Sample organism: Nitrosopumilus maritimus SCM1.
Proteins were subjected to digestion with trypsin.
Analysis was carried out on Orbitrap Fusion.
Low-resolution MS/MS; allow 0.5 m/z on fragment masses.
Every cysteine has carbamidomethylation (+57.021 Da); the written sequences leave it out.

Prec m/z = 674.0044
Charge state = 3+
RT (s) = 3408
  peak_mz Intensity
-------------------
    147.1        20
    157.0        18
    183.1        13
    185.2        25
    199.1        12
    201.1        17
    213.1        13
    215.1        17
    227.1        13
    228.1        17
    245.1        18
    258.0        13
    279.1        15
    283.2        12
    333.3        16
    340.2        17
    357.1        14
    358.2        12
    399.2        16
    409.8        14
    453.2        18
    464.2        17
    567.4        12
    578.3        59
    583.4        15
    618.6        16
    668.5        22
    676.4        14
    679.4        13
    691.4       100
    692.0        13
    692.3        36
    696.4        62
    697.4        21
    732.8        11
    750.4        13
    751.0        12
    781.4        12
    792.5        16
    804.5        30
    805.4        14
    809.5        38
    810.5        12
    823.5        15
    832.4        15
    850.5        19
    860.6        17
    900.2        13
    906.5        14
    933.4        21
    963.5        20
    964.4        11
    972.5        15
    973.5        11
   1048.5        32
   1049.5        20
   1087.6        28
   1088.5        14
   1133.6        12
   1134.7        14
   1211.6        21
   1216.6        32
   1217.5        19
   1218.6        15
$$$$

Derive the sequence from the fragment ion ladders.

The uncharged mass of the precursor at m/z 674.0044 (3+) is 2018.991 Da.

y series, read from the C-terminus, starting from water plus a proton (19.018):
y1 147.1: +128.1 = K/Q
y(n) 333.3: +186.2 = possibly W, or A + D, or E + G, or S + V
y(n) 464.2: +130.9 = M
y(n) 578.3: +114.1 = N
y(n) 691.4: +113.1 = L/I
y(n) 804.5: +113.1 = L/I
y(n) 933.4: +128.9 = E
y(n) 1048.5: +115.1 = D
y(n) 1211.6: +163.1 = Y
From: last y ion; to: whole peptide (MH+); difference: 808.4 = a gap, not read here

From a start of one proton (1.007), the b ions read from the N-terminal end:
b(n) 340.2: +339.2 = a gap, not read here
b(n) 453.2: +113.0 = L/I
b(n) 567.4: +114.2 = N
b(n) 696.4: +129.0 = E
b(n) 809.5: +113.1 = L/I
b(n) 972.5: +163.0 = Y
b(n) 1087.6: +115.1 = D
b(n) 1216.6: +129.0 = E

So far the sequence reads [339.2]LNELYDELLNM[186.2](K/Q), with masses in place of the unread parts. Read L as L or I.

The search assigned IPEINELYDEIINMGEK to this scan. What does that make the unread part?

IPE accounts for the 339.2 gap (calc. 339.179).
GE accounts for the 186.2 gap (calc. 186.064).
Its calculated mass is 2018.987 Da, and the precursor gives 2018.991.

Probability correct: 99%
Peak annotations: y_6 = 691.4, b_6 = 696.4, y_5 = 578.3, b_7 = 809.5, y_9 = 1048.5, b_10 = 1216.6, y_7 = 804.5, b_9 = 1087.6, y_10 = 1211.6, y_8 = 933.4, b_6 iso1 = 697.4, y_9 iso1 = 1049.5, y_1 = 147.1, b_10 iso1 = 1217.5, b_4 = 453.2, y_4 = 464.2, b_3 = 340.2, y_3 = 333.3, b_7-NH3 = 792.5, b_8 = 972.5, y_7 iso1 = 805.4, b_9 iso1 = 1088.5, a_2 = 183.1, b_6-NH3 = 679.4, b_7 iso1 = 810.5, b_5 = 567.4, b_8 iso1 = 973.5